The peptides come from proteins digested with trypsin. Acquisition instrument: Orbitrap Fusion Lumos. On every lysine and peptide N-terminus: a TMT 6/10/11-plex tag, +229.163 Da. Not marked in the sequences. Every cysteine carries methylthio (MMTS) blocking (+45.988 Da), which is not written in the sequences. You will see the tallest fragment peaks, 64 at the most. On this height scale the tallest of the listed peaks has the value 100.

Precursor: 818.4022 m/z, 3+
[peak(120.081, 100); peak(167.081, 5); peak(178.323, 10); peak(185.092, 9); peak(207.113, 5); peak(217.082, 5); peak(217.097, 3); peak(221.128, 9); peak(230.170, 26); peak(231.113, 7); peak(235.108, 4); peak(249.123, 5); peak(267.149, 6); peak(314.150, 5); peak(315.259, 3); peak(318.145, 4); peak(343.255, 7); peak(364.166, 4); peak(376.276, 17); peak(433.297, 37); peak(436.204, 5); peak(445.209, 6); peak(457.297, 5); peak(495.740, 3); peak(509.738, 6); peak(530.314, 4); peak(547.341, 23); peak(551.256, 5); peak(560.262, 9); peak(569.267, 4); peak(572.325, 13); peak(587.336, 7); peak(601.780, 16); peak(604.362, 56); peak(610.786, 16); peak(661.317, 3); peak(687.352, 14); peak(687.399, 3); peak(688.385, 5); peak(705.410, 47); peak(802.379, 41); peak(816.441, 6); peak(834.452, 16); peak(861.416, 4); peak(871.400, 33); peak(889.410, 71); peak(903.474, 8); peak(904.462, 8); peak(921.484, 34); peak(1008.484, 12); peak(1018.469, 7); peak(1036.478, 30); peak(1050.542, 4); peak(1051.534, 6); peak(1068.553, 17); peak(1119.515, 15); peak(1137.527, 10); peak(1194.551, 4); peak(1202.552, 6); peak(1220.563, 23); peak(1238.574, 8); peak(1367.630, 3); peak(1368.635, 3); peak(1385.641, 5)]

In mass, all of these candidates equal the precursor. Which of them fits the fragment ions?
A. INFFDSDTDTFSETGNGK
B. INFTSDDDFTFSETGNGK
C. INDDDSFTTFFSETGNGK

C - INDDDSFTTFFSETGNGK. Matching the b and y ions to the spectrum gives 11 for A, 12 for B and 18 for C.

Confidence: very strong, 99%
Peak labels: y1 +K = 376.276, y2 +G = 433.297, y3 +N = 547.341, y4 +G = 604.362, y5 +T = 705.410, y6 +E = 834.452, y7 +S = 921.484, y8 +F = 1068.553, b1 +I = 343.255, b2 +N = 457.297, b3 +D = 572.325, b4 +D = 687.352, b5 +D = 802.379, b6 +S = 889.410, b7 +F = 1036.478, b8 +T = 1137.527, b9 +T = 1238.574, b10 +F = 1385.641, y3-NH3 = 530.314, y4-NH3 = 587.336, y5-H2O = 687.399, y5-NH3 = 688.385, y6-H2O = 816.441, y7-H2O = 903.474, y7-NH3 = 904.462, y8-H2O = 1050.542, y8-NH3 = 1051.534, b6-H2O = 871.400, b7-H2O = 1018.469, b8-H2O = 1119.515, b9-H2O = 1220.563, b10-H2O = 1367.630, a1 = 315.259, a6 = 861.416, a7 = 1008.484, internal-SF-CO = 207.113, internal-SE = 217.082, internal-SF-H2O = 217.097, internal-FT-CO = 221.128, internal-FT-H2O = 231.113, internal-SF = 235.108, internal-FT = 249.123, imm F = 120.081, tag ion = 230.170, b10-H2O 13C = 1368.635